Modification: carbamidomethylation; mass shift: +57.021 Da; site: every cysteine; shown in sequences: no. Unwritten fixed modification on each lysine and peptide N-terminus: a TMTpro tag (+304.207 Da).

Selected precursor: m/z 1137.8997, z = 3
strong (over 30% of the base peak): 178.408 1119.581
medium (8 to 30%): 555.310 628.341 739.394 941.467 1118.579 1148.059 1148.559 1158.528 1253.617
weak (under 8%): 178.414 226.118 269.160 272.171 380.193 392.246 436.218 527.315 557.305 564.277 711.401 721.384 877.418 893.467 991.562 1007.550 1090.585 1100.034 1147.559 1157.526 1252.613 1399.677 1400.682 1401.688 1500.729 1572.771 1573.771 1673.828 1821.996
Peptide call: SYPSPGPQPPGPSWTATFDPVPTDAPTSPR
Probability correct: 0.90
Mods: only the fixed ones | Formula: C149[13C]7H228N36[15N]2O48 | Monoisotopic mass: 3410.6744 Da | Mass error: +0.8 ppm | Matched intensity: 63% | Bond coverage: 12 of 29 | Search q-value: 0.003 | Protein: Serine/threonine-protein phosphatase 6 regulatory subunit 1 (PPP6R1, Q9UPN7) | Taxon: Homo sapiens | Neutral mass: 3410.677 Da | Specificity: one end was not made by the enzyme | Order taken from the database: P3-S4, P5-G6, P7-Q8, P9-A16, D19-V21, P22-D24, P26-S28, P29-R30
Ion assignments: PQ internal at 226.118 | y2 at 272.171 | PGPQ internal at 380.193 | b1 at 392.246 | PSPGP internal at 436.218 | a2 at 527.315 | b2 at 555.310 | y5 at 557.305 | PSPGPQ internal at 564.277 | y6 at 628.341 | a4 at 711.401 | b4-H2O at 721.384 | b4 at 739.394 | b6 at 893.467 | y9 at 941.467 | a8 at 1090.585 | b8 at 1118.579 | y11-H2O at 1119.581 | y22 2+ at 1147.559 | y22 2+ isotope at 1148.059 | y22 2+ 2nd isotope at 1148.559 | y12 at 1252.613 | y13 at 1399.677 | y13 isotope at 1400.682 | y13 2nd isotope at 1401.688 | y14 at 1500.729

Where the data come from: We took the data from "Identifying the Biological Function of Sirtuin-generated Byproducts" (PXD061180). Organism of origin: Homo sapiens. Sample conditions: strain: HCT116; material: cell lysate; extract: soluble fraction after 48-58 °C heat gradient; multiplexed treatments: water control, O-acetyl-ADP-ribose, ADP-ribose, nicotinamide, NAD, AMP (1 mM each). The protein sample was treated with trypsin for digestion. Fragmentation: HCD; instrument: Orbitrap Fusion Lumos.